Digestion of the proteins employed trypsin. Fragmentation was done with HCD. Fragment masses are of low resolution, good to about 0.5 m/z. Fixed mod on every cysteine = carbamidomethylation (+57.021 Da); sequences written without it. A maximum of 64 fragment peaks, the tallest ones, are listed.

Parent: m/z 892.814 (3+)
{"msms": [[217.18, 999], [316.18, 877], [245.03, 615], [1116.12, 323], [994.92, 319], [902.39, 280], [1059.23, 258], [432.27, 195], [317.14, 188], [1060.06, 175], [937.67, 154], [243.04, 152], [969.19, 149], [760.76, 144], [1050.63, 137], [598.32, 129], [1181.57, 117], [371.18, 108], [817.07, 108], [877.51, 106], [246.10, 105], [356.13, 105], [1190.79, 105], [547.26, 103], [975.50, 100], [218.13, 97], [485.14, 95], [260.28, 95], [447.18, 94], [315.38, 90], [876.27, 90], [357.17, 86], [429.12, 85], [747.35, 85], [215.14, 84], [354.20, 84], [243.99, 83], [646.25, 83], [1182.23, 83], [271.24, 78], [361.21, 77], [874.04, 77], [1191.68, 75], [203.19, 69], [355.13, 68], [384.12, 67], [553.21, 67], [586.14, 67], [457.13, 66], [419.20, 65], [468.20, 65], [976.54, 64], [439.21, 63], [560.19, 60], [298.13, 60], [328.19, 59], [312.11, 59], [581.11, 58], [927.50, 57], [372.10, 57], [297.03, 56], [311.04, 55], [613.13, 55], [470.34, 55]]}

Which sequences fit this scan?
{"MLAMLENAGLITLDSKVETVDATLK": 0.99}

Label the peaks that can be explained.
a2 (217.18), b2 (245.03), y2 (260.28), b3-H2O (298.13), b3 (316.18), y3 (361.21), a4 (419.20), b4-H2O (429.12), y4 (432.27), b4 (447.18), y5 (547.26), b5 (560.19), y6 (646.25), y7 (747.35), y14^2 (760.76), y15^2 (817.07), y17^2 (902.39), y18^2 (937.67), y9 (975.50), y9 13C (976.54), y19^2 (994.92), y20^2 (1059.23), y22^2 (1181.57), y11 (1190.79), y11 13C (1191.68)

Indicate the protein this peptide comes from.
Methionine-binding lipoprotein MetQ (metQ, O32167), residues 145 to 169.

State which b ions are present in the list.
b2, b3, b4 and b5.

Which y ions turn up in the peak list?
y2, y3, y4, y5, y6, y7, y9, y11, y14, y15, y17, y18, y19, y20 and y22.

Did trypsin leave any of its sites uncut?
1, after K16.